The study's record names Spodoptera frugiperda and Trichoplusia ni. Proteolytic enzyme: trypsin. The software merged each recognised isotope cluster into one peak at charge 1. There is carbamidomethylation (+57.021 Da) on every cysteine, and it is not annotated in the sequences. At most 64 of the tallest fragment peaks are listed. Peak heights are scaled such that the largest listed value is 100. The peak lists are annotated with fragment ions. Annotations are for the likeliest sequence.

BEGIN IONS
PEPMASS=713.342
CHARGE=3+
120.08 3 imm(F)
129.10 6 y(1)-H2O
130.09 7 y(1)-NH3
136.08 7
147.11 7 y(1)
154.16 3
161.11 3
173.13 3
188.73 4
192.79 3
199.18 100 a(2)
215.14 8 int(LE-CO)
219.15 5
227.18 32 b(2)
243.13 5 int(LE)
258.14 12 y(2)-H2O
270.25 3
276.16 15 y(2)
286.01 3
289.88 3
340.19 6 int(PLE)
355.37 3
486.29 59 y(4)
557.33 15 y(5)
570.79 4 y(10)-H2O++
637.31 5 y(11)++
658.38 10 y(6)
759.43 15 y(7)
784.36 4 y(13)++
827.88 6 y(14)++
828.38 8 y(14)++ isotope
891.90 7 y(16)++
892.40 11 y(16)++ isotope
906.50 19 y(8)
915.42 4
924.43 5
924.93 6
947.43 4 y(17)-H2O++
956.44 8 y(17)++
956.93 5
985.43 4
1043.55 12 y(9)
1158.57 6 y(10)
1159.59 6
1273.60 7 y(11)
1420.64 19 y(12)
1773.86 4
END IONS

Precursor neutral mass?
The expression (m/z − 1.00728) × 3 evaluates to 2137.004 Da.

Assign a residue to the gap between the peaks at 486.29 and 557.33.
A gap of 71.04 fits alanine (A), residue mass 71.04.

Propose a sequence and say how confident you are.
LLEGASFM[Oxidation]DN[Deamidated]HFTTAPLEK (98%)

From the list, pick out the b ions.
b2.

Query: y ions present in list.
y1, y2, y4, y5, y6, y7, y8, y9, y10, y11, y12, y13, y14, y16 and y17.

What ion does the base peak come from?
m/z 199.18, ion a(2), the first 2 residues (LL), charge 1+, minus CO.